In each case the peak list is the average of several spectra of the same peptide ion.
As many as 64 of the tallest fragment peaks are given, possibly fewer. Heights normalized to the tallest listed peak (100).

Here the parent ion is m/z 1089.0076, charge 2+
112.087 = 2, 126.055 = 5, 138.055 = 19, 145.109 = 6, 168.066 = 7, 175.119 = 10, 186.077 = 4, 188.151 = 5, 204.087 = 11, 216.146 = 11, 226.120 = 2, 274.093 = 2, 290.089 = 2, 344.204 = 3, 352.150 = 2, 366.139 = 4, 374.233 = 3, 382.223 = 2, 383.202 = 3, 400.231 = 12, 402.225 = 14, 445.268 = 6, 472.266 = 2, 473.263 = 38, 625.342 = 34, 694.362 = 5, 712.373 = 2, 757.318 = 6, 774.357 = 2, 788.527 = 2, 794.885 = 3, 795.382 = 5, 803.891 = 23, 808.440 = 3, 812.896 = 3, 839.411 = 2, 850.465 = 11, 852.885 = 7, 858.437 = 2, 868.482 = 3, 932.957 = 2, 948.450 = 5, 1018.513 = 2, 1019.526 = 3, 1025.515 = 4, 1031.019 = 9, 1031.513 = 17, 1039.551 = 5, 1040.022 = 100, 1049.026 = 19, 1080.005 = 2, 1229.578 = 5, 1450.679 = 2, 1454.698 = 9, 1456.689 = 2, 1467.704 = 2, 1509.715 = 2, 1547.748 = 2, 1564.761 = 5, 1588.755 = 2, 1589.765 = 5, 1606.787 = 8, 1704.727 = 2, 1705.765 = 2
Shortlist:
#1 [iTRAQ4plex]-AWAPPASSMADRS[Phospho]PQPQR (98%)
Formula: C87[13C]3H142N28[15N]O30PS; Monoisotopic mass: 2176.0007 Da; Explained intensity: 65%; Bond coverage: 7 of 17; Protein: Synaptopodin (Synpo, Q8CC35); Protein positions: 500-517; Species: Mus musculus; Order not fixed by the main ion series: P4-D11, R12-S13, P14-Q15, P16-Q17
Assignments:
175.119  y1
400.231  y3
625.342  y5
948.450  y7
852.885  y15^2
216.146  b1
402.225  b2
473.263  b3
1229.578  b11
382.223  y3-18
383.202  y3-17
694.362  y6-98
850.465  y7-98
1509.715  y14-98
1606.787  y15-98
803.891  y15-98^2
839.411  y16-98^2
1454.698  b13-98
188.151  a1
374.233  a2
445.268  a3
1040.022  precursor-98^2
1080.005  precursor-18^2
226.120  int. PQ
112.087  R-17 immonium
145.109  whole tag

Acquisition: Biological source: Mus musculus. The method of fragmentation was HCD.